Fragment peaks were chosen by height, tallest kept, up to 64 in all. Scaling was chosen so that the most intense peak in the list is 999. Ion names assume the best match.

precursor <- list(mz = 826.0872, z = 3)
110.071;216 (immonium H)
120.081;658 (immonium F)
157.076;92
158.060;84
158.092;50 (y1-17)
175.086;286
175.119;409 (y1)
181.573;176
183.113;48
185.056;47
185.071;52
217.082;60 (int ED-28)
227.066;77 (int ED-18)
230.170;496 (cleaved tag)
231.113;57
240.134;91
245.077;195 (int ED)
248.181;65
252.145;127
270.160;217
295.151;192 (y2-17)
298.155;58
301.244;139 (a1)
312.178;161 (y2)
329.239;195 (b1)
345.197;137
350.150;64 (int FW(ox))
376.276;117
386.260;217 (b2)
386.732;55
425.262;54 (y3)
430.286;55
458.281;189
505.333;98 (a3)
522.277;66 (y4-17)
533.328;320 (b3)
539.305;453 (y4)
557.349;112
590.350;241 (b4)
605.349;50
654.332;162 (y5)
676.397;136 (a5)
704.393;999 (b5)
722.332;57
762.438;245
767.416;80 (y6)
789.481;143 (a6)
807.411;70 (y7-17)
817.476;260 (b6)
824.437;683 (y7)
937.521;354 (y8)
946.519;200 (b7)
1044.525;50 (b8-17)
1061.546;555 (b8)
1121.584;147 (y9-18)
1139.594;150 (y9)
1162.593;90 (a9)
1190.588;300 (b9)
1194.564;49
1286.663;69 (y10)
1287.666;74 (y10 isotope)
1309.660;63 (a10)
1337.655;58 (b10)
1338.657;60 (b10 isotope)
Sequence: (tmt)-VGFGNLEDEFW(ox)LGLDNIHR (90%)
PTMs: a TMT 6/10/11-plex tag on the N-terminus and oxidation on W11 | Formula: C110[13C]4H167N28[15N]O33 | Calculated monoisotopic mass: 2475.2386 Da | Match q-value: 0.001 | From protein: Tenascin-R (Tnr, Q8BYI9) | Protein positions: 1199-1217 | Order taken from the database: none

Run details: The sample derives from Mus musculus. Hippocampus lysis, trypsin digestion, TMT 10-plex labelling, pooling, C18 cleanup, sequential TiO2/Fe-NTA phosphoenrichment (flow-through for total proteome), high-pH reversed-phase fractionation; DDA on Orbitrap Eclipse with HCD MS2 or SPS MS3. The sample: strain: C57BL/6J background; material: hippocampus; time: postnatal day 20; extract: total proteome (phospho-enrichment flow-through), high-pH reversed-phase fraction; tmt mix: 5 control and 5 Ndr1/2 double knockout hippocampi; fraction: high-pH fraction 4. The protease used was trypsin. Fragment spectra were generated by HCD and measured on Orbitrap Eclipse.